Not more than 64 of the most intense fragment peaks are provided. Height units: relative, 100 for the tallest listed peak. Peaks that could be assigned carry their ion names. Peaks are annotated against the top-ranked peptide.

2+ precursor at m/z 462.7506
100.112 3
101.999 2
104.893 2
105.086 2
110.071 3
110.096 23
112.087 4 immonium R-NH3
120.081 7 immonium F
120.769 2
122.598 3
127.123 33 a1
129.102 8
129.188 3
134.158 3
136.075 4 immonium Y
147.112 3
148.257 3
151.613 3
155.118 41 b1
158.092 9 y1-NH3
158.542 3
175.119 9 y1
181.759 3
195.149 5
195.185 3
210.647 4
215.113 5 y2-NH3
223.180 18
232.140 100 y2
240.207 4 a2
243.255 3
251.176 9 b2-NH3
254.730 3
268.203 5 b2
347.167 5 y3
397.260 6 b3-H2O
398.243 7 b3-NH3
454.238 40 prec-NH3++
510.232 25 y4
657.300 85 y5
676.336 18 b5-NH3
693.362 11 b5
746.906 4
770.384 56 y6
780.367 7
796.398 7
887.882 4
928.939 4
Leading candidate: [+26.0157]-KLFYDGR, probability 0.90
Precursor error: +0.2 ppm; Cleavages seen: 6 of 6; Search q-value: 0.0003; Protein: Cytochrome-c peroxidase (Fjoh_5007, A5F9V9); Taxon: Flavobacterium johnsoniae; Order not fixed by the main ion series: none

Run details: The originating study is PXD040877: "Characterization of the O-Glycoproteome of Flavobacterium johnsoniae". Sample from Flavobacterium johnsoniae UW101. Sample details: strain: UW101; extract: SDS-PAGE gel bands, trypsin digest. Enzyme: trypsin. These spectra were measured on Orbitrap Fusion Lumos.